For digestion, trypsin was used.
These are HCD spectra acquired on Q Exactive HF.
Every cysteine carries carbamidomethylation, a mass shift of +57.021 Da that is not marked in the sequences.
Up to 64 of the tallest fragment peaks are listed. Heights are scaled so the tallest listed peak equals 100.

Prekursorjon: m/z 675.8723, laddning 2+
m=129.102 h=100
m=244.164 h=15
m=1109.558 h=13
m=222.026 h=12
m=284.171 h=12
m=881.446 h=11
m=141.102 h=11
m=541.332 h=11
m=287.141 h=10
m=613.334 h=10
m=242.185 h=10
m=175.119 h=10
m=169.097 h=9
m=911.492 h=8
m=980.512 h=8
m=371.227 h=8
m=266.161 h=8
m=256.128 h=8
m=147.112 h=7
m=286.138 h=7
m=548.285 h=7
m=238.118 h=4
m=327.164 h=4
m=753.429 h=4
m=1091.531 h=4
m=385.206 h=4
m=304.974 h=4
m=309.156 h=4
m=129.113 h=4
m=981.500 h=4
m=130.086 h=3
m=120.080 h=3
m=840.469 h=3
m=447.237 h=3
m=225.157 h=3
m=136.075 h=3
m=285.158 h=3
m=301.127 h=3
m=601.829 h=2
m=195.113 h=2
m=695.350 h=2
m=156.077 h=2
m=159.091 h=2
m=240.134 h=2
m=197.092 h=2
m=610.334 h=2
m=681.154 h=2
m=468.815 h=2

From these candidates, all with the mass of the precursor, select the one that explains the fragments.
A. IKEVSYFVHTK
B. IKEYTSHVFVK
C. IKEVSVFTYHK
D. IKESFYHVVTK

The answer is C.

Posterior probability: 99%
Peak identities: 147.112 y1, 284.171 y2, 447.237 y3, 548.285 y4, 695.350 y5, 881.446 y7, 980.512 y8, 1109.558 y9, 242.185 b2, 371.227 b3, 129.102 y1-18, 130.086 y1-17, 266.161 y2-18, 225.157 b2-17, 120.080 immonium F, 136.075 immonium Y